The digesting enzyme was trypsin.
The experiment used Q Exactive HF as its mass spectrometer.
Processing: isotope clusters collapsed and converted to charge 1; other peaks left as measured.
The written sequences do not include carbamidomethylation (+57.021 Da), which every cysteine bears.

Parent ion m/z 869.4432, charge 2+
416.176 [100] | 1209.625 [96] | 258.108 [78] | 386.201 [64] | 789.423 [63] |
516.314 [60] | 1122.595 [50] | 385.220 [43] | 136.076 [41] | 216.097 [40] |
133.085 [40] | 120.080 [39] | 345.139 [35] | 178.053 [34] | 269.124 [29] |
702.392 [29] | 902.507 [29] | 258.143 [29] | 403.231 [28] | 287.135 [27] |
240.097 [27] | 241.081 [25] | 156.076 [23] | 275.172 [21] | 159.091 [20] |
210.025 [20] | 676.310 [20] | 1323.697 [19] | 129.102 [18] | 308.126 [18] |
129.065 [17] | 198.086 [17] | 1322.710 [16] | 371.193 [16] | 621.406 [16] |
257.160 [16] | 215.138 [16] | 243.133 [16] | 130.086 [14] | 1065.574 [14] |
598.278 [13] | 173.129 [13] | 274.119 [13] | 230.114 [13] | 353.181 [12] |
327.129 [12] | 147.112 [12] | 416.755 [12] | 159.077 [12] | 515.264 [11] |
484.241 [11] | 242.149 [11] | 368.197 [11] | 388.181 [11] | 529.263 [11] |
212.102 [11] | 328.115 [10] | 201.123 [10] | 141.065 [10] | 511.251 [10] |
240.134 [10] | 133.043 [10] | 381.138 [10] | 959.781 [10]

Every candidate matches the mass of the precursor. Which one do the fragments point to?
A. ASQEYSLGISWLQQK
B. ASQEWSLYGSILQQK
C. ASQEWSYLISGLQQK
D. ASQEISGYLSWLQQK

ASQEISGYLSWLQQK, listed as D. Series b and y, matched ions: 11 for A, 8 for B, 8 for C and 15 for D.

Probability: 99%
Ion assignments:
| m/z | ion |
|---|---|
| 129.102 | y1-H2O |
| 130.086 | y1-NH3 |
| 136.076 | Y immonium |
| 141.065 | b2-H2O |
| 147.112 | y1 |
| 159.077 | b2 |
| 159.091 | W immonium |
| 173.129 | internal IS-CO |
| 198.086 | internal SQ-H2O |
| 201.123 | internal IS |
| 215.138 | internal EI-CO |
| 216.097 | internal SQ |
| 230.114 | internal QE-CO |
| 240.097 | internal QE-H2O |
| 242.149 | internal LQ |
| 243.133 | internal EI |
| 257.160 | y2-H2O |
| 258.108 | internal QE |
| 258.143 | y2-NH3 |
| 269.124 | b3-H2O |
| 274.119 | internal SW |
| 275.172 | y2 |
| 287.135 | b3 |
| 308.126 | internal SGY |
| 327.129 | internal SQE-H2O |
| 345.139 | internal SQE |
| 353.181 | internal QEI-H2O |
| 371.193 | internal QEI |
| 385.220 | y3-H2O |
| 386.201 | y3-NH3 |
| 388.181 | a4 |
| 403.231 | y3 |
| 416.176 | b4 |
| 511.251 | b5-H2O |
| 515.264 | internal SWLQ |
| 516.314 | y4 |
| 529.263 | b5 |
| 598.278 | b6-H2O |
| 702.392 | y5 |
| 789.423 | y6 |
| 902.507 | y7 |
| 1065.574 | y8 |
| 1122.595 | y9 |
| 1209.625 | y10 |
| 1322.710 | y11 |